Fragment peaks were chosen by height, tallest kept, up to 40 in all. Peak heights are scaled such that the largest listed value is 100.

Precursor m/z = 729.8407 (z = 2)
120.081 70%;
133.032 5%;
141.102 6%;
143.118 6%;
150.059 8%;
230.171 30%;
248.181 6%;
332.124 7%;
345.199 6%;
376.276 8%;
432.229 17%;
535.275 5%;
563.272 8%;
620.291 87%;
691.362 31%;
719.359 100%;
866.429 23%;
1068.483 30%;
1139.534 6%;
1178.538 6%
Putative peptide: (+229.16)-DSMGVFSDAGLM
Assignment confidence: 0.99
Formula: C59[13C]4H100N13[15N]O21S2
Calculated mass: 1457.6733 Da
Precursor error: -4.4 ppm
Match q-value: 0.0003
Source protein: Complement C3a, tandem duplicate 3 (c3a.3, F1QX13)
Protein positions: 630-641
Protein's organism: Danio rerio
Specificity: one end was not made by the enzyme
Peak assignments: 120.081 (imm F), 150.059 (y1), 230.171 (intact tag), 345.199 (b1), 432.229 (b2), 535.275 (a3), 563.272 (b3), 620.291 (b4), 691.362 (a5), 719.359 (b5), 866.429 (b6), 1068.483 (b8), 1139.534 (b9), 1178.538 (b10-H2O)

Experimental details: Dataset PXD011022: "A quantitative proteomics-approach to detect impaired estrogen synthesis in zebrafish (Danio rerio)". Species sampled: Danio rerio. The sample: material: liver; time: 21 days exposure. Digested with trypsin. For these measurements the instrument was Q Exactive.